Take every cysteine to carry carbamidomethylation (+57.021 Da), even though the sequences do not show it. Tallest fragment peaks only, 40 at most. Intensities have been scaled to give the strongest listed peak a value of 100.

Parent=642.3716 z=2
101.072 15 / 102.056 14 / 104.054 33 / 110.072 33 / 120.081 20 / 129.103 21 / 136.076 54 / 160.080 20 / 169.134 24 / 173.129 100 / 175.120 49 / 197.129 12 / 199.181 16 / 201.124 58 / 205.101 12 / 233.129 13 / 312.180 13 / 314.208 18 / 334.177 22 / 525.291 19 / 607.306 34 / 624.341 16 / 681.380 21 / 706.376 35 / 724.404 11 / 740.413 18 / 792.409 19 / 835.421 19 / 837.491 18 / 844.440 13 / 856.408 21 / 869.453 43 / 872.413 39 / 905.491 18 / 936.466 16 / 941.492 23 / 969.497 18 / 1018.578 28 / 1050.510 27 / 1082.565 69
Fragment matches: 724.404 = y6, 837.491 = y7, 334.177 = b3, 129.103 = y1-18, 706.376 = y6-18, 102.056 = imm(E), 110.072 = imm(H), 136.076 = imm(Y)
Rank 1: LGYLIETLHPK
Match confidence: 90%
Formula: C61H98N14O16
Precursor mass error: +0.1 ppm
Bonds covered: 3 of 10
From protein: Nucleoid-associated protein EspR (espR1, A0ABY3YTH2)
Location: 16-26
Taxon: Streptomyces rimosus
Neutral mass: 1282.729 Da

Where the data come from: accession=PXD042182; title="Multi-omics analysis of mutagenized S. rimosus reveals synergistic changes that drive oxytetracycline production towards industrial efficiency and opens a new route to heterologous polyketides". The sample was prepared from Streptomyces rimosus subsp. rimosus. Recorded for this sample: material: cells. Protease: trypsin. The experiment used Q Exactive HF as its mass spectrometer. The software merged each recognised isotope cluster into one peak at charge 1.